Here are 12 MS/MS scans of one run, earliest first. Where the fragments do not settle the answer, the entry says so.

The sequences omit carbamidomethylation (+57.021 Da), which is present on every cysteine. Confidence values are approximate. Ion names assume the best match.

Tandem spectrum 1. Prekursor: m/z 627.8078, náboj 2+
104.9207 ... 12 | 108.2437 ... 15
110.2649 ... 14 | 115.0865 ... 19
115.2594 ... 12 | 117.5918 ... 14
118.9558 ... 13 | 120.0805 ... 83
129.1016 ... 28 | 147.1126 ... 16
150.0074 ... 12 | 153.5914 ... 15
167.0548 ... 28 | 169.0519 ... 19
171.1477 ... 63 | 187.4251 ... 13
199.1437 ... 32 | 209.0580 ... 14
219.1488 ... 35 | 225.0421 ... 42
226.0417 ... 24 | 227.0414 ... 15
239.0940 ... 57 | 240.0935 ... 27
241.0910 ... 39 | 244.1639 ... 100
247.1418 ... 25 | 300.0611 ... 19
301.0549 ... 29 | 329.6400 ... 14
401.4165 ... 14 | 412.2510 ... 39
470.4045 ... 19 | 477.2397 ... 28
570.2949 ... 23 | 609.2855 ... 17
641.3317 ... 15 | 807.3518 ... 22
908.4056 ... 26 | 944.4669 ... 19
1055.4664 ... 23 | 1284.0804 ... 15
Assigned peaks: {"y5": 477.2397, "y9": 807.3518, "y10": 908.4056, "y11": 1055.4664, "b2": 199.1437, "a2": 171.1477, "imm. F": 120.0805}
Candidate sequences:
- VVFTGTGDGGTSR as its M+1 isotope (80%)

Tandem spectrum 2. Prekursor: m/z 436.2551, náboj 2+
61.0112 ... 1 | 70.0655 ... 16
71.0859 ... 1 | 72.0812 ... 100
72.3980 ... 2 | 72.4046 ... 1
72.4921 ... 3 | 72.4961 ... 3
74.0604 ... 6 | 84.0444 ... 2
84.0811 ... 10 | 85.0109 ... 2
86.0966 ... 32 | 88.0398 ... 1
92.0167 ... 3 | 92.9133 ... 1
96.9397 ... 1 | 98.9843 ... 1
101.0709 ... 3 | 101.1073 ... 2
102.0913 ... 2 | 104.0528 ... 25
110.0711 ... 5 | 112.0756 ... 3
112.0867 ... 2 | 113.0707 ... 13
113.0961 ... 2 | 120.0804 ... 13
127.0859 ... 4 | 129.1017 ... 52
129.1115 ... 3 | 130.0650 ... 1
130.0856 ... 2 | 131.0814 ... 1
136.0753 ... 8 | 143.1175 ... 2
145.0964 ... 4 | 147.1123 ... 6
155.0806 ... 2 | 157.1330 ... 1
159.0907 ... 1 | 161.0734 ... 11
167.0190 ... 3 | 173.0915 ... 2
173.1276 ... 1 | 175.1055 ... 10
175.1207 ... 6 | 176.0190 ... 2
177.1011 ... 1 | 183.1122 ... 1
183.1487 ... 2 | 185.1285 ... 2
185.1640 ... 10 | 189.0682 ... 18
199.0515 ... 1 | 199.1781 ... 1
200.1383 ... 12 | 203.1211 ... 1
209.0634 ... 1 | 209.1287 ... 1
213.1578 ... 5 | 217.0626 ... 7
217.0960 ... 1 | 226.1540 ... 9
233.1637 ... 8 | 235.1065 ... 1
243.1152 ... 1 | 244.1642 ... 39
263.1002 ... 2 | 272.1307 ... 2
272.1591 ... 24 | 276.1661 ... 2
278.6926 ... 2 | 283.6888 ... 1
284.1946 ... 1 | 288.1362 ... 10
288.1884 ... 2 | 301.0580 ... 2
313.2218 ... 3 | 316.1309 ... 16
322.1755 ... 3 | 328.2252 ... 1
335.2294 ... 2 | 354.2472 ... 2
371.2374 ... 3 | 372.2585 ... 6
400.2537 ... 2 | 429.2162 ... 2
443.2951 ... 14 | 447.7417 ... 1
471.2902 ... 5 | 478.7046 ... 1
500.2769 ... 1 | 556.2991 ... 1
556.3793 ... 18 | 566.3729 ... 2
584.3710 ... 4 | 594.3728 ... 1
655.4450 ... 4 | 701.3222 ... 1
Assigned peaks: {"y1": 147.1123, "y2": 244.1642, "y3": 372.2585, "y4": 443.2951, "y5": 556.3793, "y5²⁺": 278.6926, "y6": 655.4450, "y6²⁺": 328.2252, "b2": 217.0626, "b3": 316.1309, "b4": 429.2162, "y1-H2O": 129.1017, "y1-NH3": 130.0856, "y2-H2O": 226.1540, "y3-H2O": 354.2472, "b2-H2O": 199.0515, "a2": 189.0682, "a3": 288.1362, "int(LA-CO)": 157.1330, "int(LA)": 185.1285, "int(VL-CO)": 185.1640, "int(AK)": 200.1383, "int(VL)": 213.1578, "int(VLA)": 284.1946, "int(LAK)": 313.2218, "imm. P": 70.0655, "imm. V": 72.0812, "imm. K-NH3": 84.0811, "imm. L/I": 86.0966, "imm. K": 101.1073, "imm. M": 104.0528}
Candidate sequences:
- [Formyl]-GMVLAKPK (90%)
Molecular formula: C39H70N10O10S
From protein: Elongation factor Tu (tufB, A0A0K2G9S8)

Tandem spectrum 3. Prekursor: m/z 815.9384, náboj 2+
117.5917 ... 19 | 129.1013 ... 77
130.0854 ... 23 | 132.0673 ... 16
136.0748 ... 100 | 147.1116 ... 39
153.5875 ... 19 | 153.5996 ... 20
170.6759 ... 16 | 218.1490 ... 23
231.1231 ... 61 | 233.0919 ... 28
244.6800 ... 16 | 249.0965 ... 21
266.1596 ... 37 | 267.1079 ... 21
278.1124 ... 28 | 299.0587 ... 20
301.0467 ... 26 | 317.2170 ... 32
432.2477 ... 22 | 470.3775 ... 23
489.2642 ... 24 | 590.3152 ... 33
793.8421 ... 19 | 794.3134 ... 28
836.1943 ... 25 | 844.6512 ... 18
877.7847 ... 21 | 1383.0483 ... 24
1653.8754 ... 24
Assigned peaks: {"y1": 147.1116, "y3": 317.2170, "y4": 432.2477, "y5": 489.2642, "y6": 590.3152, "b2": 266.1596, "y1-H2O": 129.1013, "y1-NH3": 130.0854, "imm. Y": 136.0748}
Candidate sequences:
- KHEVTVAYITGN[Deamidated]GLK (90%)
Molecular formula: C73H119N19O23
From protein: Threonine synthase (thrC, A0A0K2GD70)

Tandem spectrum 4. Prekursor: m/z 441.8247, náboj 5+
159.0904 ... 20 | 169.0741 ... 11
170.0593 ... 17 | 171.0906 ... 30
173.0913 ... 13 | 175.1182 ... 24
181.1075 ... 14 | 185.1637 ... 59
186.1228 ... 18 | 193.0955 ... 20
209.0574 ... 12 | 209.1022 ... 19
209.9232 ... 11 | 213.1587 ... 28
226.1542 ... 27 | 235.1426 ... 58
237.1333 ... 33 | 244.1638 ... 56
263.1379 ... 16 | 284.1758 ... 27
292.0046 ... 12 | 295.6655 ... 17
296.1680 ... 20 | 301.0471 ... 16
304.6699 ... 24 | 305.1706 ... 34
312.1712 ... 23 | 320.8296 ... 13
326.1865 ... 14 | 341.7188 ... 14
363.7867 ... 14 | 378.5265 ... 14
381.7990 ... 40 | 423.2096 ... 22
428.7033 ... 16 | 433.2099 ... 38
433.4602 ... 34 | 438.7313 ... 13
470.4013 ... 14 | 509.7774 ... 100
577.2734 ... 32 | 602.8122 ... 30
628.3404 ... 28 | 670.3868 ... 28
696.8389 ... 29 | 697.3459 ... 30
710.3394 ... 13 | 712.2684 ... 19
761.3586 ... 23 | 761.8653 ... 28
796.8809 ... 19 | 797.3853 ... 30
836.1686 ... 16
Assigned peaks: {"y1": 175.1182, "y6": 628.3404, "y9²⁺": 509.7774, "y10³⁺": 378.5265, "y11²⁺": 602.8122, "y13²⁺": 696.8389, "y14²⁺": 761.3586, "y15²⁺": 796.8809, "y16³⁺": 577.2734, "b2": 263.1379, "a2": 235.1426, "y13²⁺ iso1": 697.3459, "y14²⁺ iso1": 761.8653, "y15²⁺ iso1": 797.3853}
Candidate sequences:
- YVIVHAEGMADHPRPELGGR as its M+1 isotope (99%)
Molecular formula: C96H150N30O28S
From protein: Putative 2,3-bisphosphoglycerate-independent phosphoglycerate mutase (apgM, A0A0K2GIS0)

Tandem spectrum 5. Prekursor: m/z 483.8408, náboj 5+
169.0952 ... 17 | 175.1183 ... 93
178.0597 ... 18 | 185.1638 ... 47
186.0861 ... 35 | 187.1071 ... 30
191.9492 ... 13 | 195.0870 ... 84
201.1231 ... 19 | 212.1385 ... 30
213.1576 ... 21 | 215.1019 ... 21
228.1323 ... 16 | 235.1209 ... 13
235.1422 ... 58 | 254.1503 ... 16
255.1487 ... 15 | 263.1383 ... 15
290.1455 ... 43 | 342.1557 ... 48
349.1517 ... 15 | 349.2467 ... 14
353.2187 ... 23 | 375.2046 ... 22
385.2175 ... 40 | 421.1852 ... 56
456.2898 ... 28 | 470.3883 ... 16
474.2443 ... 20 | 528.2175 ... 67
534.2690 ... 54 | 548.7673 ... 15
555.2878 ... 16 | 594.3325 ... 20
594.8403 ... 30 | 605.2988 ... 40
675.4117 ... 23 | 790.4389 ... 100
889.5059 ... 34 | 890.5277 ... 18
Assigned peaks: {"y1": 175.1183, "y2": 290.1455, "y3": 421.1852, "y4": 534.2690, "b2": 195.0870, "b3": 342.1557, "b5": 528.2175}
Candidate sequences:
- GHFADPSTKKPEGGTLGAELMDR as its M+1 isotope (90%)
Molecular formula: C103H164N30O35S
From protein: Light-independent protochlorophyllide reductase subunit B-like C-terminal domain-containing protein (NITMOv2_0362, A0A0K2G763)

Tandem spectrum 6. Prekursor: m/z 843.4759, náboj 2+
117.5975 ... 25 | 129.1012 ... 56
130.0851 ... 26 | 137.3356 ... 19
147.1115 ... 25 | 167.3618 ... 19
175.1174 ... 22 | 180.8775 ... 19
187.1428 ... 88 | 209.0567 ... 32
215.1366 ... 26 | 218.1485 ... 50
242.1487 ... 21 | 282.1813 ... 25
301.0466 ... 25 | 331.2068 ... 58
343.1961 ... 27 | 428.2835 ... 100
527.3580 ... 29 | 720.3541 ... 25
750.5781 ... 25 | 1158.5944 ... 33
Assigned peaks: {"y1": 147.1115, "y2": 218.1485, "y4": 428.2835, "y5": 527.3580, "b2": 215.1366, "b3": 343.1961, "b11": 1158.5944, "y1-H2O": 129.1012, "y1-NH3": 130.0851, "a2": 187.1428, "int(IQ)": 242.1487, "int(PLA)": 282.1813}
Candidate sequences:
- TIQTSGDKIVDVPLAK as its M+1 isotope (90%)
Molecular formula: C74H129N19O25
From protein: Porphobilinogen deaminase (hemC, A0A0K2GB73)

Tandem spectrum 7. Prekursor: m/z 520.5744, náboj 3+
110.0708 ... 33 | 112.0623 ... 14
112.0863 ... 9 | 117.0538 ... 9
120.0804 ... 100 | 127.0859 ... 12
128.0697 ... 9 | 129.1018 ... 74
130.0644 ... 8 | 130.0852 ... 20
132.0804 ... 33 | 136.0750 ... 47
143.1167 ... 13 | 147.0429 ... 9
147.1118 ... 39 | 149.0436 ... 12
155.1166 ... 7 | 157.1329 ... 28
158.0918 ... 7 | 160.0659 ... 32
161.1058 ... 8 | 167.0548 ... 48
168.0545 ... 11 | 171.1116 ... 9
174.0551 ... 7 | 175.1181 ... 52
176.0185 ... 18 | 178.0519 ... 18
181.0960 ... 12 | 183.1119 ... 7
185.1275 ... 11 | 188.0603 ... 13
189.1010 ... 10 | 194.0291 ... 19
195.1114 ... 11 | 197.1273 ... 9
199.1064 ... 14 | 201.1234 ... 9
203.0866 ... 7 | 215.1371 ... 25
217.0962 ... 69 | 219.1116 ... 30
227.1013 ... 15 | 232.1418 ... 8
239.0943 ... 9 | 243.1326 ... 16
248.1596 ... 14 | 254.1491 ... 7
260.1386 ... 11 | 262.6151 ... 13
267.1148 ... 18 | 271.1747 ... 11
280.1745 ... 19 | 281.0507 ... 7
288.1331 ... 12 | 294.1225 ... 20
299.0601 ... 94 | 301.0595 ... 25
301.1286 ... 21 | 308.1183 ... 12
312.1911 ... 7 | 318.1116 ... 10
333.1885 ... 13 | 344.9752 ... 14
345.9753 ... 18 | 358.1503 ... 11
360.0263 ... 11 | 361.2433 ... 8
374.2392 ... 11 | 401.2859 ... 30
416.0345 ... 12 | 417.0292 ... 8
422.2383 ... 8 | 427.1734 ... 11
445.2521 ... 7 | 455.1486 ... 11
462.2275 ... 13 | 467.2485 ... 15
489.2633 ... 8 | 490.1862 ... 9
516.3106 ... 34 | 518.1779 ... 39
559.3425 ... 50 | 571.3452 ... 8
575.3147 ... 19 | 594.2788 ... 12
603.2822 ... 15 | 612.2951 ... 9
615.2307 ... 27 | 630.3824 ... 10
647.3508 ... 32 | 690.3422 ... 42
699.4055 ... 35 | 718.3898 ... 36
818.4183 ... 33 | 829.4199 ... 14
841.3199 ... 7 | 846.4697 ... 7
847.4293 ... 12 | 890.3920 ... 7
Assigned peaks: {"y1": 175.1181, "y3": 401.2859, "y4": 516.3106, "y5": 647.3508, "y6": 718.3898, "y7": 847.4293, "b2": 301.1286, "b3": 358.1503, "b4": 518.1779, "b5": 615.2307, "b5²⁺": 308.1183, "b7": 841.3199, "y1-NH3": 158.0918, "y2-NH3": 271.1747, "y7-H2O": 829.4199, "a4": 490.1862, "int(AMD)": 318.1116, "imm. H": 110.0708, "imm. R-NH3": 112.0863, "imm. Y": 136.0750}
Candidate sequences:
- YHGCPPEAMDLIR as its M+1 isotope (99%)
Molecular formula: C67H103N19O20S2
From protein: Iron-containing redox enzyme family protein (NITMOv2_2372, A0A0K2GDV4)

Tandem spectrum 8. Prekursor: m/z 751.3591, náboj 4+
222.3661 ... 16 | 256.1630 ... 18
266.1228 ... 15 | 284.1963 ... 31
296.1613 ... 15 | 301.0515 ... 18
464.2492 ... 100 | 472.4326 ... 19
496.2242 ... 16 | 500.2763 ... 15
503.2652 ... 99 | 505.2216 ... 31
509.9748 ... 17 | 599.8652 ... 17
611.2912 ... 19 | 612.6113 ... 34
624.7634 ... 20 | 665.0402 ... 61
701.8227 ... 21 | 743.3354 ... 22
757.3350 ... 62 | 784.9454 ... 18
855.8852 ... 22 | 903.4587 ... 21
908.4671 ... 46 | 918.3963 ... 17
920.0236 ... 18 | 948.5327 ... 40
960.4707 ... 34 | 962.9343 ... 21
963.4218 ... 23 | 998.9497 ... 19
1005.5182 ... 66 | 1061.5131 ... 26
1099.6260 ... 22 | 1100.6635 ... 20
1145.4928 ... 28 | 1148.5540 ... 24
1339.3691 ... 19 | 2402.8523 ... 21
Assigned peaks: {"y8": 908.4671, "y9": 1005.5182, "y9²⁺": 503.2652, "b4": 496.2242, "b10²⁺": 624.7634, "b12²⁺": 757.3350, "b12³⁺": 505.2216, "b17²⁺": 962.9343, "int(PPT)": 296.1613}
Candidate sequences:
- RDSHQGYEFQHQPVGSAAPPTVTFSEK as its M+2 isotope (60%)

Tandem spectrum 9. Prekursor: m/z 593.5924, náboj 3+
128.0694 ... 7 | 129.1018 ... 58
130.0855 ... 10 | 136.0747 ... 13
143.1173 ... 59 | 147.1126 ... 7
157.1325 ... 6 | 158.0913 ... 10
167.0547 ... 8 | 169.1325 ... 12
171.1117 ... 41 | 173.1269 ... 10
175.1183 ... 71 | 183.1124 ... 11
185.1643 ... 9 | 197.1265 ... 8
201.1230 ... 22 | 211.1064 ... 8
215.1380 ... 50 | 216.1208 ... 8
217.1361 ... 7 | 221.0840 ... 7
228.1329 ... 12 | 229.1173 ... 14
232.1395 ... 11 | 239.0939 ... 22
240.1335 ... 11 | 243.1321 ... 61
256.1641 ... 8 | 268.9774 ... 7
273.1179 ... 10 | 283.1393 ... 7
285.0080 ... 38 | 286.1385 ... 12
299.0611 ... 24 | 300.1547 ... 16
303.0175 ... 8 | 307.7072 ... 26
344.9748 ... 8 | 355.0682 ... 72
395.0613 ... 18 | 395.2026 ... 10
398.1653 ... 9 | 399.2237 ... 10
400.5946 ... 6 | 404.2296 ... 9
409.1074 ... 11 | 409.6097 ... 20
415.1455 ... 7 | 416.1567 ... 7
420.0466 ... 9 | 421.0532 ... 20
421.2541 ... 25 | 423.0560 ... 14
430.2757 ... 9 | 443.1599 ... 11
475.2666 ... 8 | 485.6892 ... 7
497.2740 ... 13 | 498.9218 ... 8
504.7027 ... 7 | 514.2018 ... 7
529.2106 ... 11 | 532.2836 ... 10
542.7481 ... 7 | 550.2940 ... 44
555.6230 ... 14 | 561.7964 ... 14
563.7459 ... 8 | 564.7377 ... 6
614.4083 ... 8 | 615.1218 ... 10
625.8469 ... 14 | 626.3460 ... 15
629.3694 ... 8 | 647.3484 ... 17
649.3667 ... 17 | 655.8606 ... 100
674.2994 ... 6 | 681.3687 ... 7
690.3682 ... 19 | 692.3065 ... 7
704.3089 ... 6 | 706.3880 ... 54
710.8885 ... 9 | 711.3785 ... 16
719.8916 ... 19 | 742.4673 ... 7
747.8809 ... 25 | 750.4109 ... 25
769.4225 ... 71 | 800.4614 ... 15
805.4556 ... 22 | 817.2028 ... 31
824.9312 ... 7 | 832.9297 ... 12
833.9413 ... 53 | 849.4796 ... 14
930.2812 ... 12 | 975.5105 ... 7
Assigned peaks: {"y1": 175.1183, "y3": 421.2541, "y4": 550.2940, "y5": 649.3667, "y6": 750.4109, "y7": 849.4796, "b3": 420.0466, "b7": 817.2028, "b7²⁺": 409.1074, "b8": 930.2812, "y1-NH3": 158.0913, "y3-NH3": 404.2296, "y4-H2O": 532.2836, "b7-NH3²⁺": 400.5946}
Candidate sequences:
- NDHPANDIVTVEFVR and an iron(III) ion in place of three protons (+52.911 Da), position not fixed by the fragments (90%)
From protein: Plastocyanin-like domain-containing protein (NITMOv2_3660, A0A0K2GHG0)

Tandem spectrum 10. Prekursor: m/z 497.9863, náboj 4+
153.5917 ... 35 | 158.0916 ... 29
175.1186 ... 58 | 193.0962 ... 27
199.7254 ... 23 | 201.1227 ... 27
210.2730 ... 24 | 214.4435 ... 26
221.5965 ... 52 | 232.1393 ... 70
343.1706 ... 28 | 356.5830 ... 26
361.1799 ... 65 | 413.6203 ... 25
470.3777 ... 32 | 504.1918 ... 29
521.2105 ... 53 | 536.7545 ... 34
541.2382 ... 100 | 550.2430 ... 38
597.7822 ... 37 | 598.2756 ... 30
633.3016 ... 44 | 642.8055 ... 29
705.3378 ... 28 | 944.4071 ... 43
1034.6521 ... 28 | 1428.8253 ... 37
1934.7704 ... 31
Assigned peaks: {"y1": 175.1186, "y2": 232.1393, "y3": 361.1799, "y4": 521.2105, "y6": 705.3378, "b9²⁺": 550.2430, "y1-NH3": 158.0916, "y3-H2O": 343.1706, "y4-NH3": 504.1918, "b8-H2O": 944.4071, "b9-H2O²⁺": 541.2382, "b10-H2O²⁺": 597.7822, "b10-NH3²⁺": 598.2756, "b11-H2O²⁺": 633.3016}
Candidate sequences:
- EDDRFLDAHLAALCEGR as its M+1 isotope (90%)
Molecular formula: C83H130N26O29S
From protein: tRNA(Ile)-lysidine synthase (tilS, A0A0K2GB77)

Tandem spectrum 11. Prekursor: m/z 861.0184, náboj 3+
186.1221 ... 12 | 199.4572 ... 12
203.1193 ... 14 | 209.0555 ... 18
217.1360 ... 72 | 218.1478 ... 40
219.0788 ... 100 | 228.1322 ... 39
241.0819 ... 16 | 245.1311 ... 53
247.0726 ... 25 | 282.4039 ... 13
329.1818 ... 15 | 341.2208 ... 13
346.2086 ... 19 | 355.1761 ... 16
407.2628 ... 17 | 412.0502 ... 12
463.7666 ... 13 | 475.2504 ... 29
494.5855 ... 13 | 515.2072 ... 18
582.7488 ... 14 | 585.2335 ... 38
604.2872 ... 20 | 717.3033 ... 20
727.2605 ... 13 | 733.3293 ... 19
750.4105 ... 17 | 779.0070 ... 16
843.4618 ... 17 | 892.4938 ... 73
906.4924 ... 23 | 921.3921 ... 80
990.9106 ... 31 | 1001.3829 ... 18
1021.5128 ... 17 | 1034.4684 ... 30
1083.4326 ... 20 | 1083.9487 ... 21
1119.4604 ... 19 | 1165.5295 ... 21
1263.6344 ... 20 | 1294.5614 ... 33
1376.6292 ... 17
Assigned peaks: {"y2": 218.1478, "y3": 346.2086, "y4": 475.2504, "y5": 604.2872, "y6": 733.3293, "y8": 921.3921, "y9": 1034.4684, "y10": 1165.5295, "y11": 1294.5614, "y18²⁺": 1083.4326, "b2": 247.0726, "y3-NH3": 329.1818, "a2": 219.0788, "int(PAW)": 355.1761}
Candidate sequences:
- DMPAWCETTGHEMLGMEEEQAK as its M+1 isotope (99%)
Molecular formula: C106H162N28O39S4
From protein: Putative Sulfurtransferase TusA (NITMOv2_4517, A0A0K2GIX5)

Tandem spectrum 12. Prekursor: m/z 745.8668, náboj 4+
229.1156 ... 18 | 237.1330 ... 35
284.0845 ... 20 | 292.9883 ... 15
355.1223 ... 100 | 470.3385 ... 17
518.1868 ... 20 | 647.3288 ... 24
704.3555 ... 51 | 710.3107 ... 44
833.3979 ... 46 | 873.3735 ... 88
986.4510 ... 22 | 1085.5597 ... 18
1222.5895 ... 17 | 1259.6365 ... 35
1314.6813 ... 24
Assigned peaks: {"y6": 647.3288, "y7": 704.3555, "y8": 833.3979, "y13": 1314.6813, "b2": 237.1330, "b7": 710.3107, "b8": 873.3735, "b9": 986.4510, "int(VE)": 229.1156}
Candidate sequences:
- VHATDDAYLVEWAGHPVSVVEGSGENIK as its M+1 isotope (90%)
Molecular formula: C132H199N35O44
From protein: 2-C-methyl-D-erythritol 4-phosphate cytidylyltransferase (ispD, A0A0K2GGX3)

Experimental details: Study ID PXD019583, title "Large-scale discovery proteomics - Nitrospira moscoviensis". Sampled organism(s): Nitrospira moscoviensis. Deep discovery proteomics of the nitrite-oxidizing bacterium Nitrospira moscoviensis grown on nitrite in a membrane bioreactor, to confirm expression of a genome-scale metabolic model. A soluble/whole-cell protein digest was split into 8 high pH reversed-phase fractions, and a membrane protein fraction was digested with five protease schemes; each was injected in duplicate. The sample: run type: fraction series; strain: M-1; genome: NZ_CP011801.1; material: cells; medium: NOB mineral salts medium with nitrite; setting: membrane bioreactor, steady state; extract: soluble protein fraction, high pH reversed-phase fractionated; fraction: high pH fraction 4. Protease: trypsin. These spectra were measured on Q Exactive.